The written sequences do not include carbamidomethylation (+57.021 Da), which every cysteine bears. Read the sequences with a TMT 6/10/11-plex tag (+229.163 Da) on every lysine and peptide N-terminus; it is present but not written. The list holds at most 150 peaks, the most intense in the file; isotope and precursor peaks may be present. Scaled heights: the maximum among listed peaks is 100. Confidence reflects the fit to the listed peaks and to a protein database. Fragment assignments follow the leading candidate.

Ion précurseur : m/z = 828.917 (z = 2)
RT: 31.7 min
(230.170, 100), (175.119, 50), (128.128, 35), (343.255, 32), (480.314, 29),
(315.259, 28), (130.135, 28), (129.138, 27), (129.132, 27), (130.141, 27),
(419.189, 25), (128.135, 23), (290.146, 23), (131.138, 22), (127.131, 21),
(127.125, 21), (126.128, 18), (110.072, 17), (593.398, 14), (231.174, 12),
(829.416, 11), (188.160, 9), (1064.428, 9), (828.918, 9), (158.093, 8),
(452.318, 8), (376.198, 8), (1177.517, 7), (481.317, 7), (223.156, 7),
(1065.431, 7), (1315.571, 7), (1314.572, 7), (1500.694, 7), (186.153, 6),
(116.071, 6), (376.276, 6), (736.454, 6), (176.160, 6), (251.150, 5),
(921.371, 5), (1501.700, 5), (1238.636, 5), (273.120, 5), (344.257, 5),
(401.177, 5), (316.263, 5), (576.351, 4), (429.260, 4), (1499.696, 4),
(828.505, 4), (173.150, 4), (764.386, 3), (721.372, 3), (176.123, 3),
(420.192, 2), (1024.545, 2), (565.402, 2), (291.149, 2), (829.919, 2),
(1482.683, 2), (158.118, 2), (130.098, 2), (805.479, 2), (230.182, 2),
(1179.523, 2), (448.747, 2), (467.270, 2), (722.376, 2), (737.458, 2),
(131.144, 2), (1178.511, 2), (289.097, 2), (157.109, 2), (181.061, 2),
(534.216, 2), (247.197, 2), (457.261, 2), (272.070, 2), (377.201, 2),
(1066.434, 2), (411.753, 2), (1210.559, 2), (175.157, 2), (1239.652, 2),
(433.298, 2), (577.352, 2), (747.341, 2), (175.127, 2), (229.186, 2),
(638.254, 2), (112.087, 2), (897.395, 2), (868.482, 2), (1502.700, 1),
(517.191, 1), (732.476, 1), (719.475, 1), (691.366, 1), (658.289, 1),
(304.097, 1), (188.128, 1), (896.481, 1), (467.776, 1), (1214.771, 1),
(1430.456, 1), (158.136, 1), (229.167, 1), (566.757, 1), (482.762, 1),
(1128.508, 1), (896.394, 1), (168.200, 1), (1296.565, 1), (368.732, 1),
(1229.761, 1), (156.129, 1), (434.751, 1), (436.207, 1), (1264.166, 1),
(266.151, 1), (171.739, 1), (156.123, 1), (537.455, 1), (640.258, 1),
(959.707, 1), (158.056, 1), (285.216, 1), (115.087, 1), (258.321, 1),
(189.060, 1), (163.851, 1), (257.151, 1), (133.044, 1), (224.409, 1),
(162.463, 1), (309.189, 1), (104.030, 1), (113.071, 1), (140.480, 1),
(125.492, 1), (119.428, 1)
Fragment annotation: tag ion at 230.17 | y1 at 175.12 | reporter at 128.13 | b1 at 343.26 | b2 at 480.31 | a1 at 315.26 | reporter at 130.14 | reporter at 129.14 | reporter at 129.13 | reporter at 130.14 | y3 at 419.19 | reporter at 128.14 | y2 at 290.15 | reporter at 131.14 | reporter at 127.13 | reporter at 127.13 | reporter at 126.13 | H immonium at 110.07 | b3 at 593.40 | tag ion isotope at 231.17 | p 2+ isotope at 829.42 | y8 at 1064.43 | p 2+ at 828.92 | y1-NH3 at 158.09 | a2 at 452.32 | y9 at 1177.52 | b2 isotope at 481.32 | int. HL-CO at 223.16 | y8 isotope at 1065.43 | y10 isotope at 1315.57 | y10 at 1314.57 | b4 at 736.45 | int. HL at 251.15 | y7 at 921.37 | b8 at 1238.64 | y2-NH3 at 273.12 | b1 isotope at 344.26 | y3-H2O at 401.18 | a1 isotope at 316.26 | y1 isotope at 176.12 | y3 isotope at 420.19 | b6 at 1024.55 | a3 at 565.40 | y2 isotope at 291.15 | p 2+ 2nd isotope at 829.92 | y9 2nd isotope at 1179.52 | b5 2+ at 448.75 | b4 isotope at 737.46 | reporter at 131.14 | y9 isotope at 1178.51 | int. CQ at 289.10 | y1-H2O at 157.11 | y4 at 534.22 | y8 2nd isotope at 1066.43 | R-NH3 immonium at 112.09 | y4-NH3 at 517.19 | int. E(me)C at 304.10 | b5 at 896.48 | y10-H2O at 1296.57 | int. LE(me) at 257.15 | C(cam) immonium at 133.04
Best match: IHLE(me)CQVDEDR, 0.90
Theoretical neutral mass: 1655.8140 Da
Intensity explained: 81%
Bonds covered: 10 of 10
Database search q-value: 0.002
From protein: Titin (Ttn, A2ASS6)
Protein positions: 4549-4559
Species: Mus musculus
Precursor neutral mass: 1655.819 Da
Stretches of unproven order: none

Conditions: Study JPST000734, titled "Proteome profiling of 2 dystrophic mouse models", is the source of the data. Sample source (organism): Mus musculus. Conditions of this sample: strain: C57BL/6 background; material: tibialis anterior muscle; health: mixed: healthy and Duchenne muscular dystrophy models; time: 16 weeks of age; multiplexed genotypes: wild type, mdx, mdx52 (3 mice each); fraction: IEF fraction 62. Peptides were generated by digestion with trypsin. The instrument was Q Exactive, and the fragmentation method was HCD.